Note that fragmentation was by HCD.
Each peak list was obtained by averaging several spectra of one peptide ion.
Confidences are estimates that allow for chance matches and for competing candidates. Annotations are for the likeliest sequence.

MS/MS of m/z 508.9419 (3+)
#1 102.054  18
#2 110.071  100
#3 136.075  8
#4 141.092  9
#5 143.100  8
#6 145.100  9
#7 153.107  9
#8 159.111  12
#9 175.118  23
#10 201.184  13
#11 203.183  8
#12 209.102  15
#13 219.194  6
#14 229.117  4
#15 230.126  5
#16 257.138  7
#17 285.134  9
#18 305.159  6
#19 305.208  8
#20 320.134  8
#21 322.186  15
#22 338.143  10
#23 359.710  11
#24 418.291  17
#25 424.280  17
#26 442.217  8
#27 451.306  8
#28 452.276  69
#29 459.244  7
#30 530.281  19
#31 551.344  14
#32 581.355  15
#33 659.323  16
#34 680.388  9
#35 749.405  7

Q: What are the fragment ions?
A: y1 +R at 175.118; y2 +F at 322.186; y3 +H at 459.244; y3 2+ at 230.126; y4 +A at 530.281; y5 +E at 659.323; b1 +[+304.2054]-F at 452.276; b2 +V at 551.344; b3 +E at 680.388; y2-NH3 at 305.159; y3-NH3 at 442.217; b4-H2O at 749.405; a1 at 424.280; internal AH at 209.102; internal VE at 229.117; internal HF-CO at 257.138; internal HF at 285.134; internal EAH-H2O at 320.134; internal EAH at 338.143; immonium E at 102.054; immonium H at 110.071; intact tag at 305.208

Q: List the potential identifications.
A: [+304.2054]-FVESVEAHFR - 99%

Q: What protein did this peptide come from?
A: Large ribosomal subunit protein uL1c (RPL1, Q9LY66), residues 146 to 155.

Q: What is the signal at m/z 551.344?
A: m/z 551.344 represents b2, namely the first 2 residues (FV), charge 1+.

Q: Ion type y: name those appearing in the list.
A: y1, y2, y3, y4 and y5.